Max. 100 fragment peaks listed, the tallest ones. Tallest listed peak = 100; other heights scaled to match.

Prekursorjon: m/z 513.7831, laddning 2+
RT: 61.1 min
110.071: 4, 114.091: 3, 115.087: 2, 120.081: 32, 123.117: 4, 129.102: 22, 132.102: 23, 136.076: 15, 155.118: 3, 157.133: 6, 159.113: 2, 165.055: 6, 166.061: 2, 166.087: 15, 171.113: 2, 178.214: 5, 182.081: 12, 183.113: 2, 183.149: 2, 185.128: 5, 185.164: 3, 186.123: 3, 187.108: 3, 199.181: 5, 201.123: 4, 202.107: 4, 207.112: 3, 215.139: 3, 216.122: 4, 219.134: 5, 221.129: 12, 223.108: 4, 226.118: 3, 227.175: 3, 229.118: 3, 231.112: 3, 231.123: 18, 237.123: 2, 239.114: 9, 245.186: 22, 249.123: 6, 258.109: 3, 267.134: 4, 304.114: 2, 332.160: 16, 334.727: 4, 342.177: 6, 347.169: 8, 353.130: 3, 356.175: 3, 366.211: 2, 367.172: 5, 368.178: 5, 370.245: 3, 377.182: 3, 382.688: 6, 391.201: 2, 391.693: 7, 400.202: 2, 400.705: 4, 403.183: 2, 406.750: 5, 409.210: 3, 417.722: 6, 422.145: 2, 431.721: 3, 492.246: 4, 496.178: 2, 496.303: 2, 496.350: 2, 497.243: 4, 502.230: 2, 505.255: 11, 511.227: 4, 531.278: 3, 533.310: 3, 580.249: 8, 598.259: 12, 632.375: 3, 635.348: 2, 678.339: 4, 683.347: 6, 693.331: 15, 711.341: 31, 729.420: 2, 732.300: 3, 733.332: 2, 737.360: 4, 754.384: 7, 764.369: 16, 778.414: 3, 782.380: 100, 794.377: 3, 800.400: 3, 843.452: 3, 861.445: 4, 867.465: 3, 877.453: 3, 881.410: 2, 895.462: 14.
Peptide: THQSGSLALL
Conf.: near certain
Modified residues: none
Observed mass: 1025.552 Da
Matched peaks: 110.071 is imm H, 114.091 is y1-H2O, 132.102 is y1, 157.133 is internal LA-CO, 183.113 is internal SL-H2O, 185.128 is internal LA, 201.123 is internal SL, 227.175 is y2-H2O, 239.114 is b2, 245.186 is y2, 347.169 is b7-H2O²⁺, 356.175 is b7²⁺, 367.172 is b3, 382.688 is b8-H2O²⁺, 391.693 is b8²⁺, 511.227 is b5, 580.249 is b6-H2O, 598.259 is b6, 683.347 is a7, 693.331 is b7-H2O, 711.341 is b7, 754.384 is a8, 764.369 is b8-H2O, 782.380 is b8, 867.465 is a9, 877.453 is b9-H2O, 895.462 is b9

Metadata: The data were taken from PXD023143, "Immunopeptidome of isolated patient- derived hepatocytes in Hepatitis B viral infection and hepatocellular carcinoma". Derived from Homo sapiens. Conditions of this sample: extract: HLA-I bound peptides (immunoprecipitation). Keep in mind that nobody digested this sample with a protease before measuring it. Measured on Orbitrap Fusion Lumos (HCD).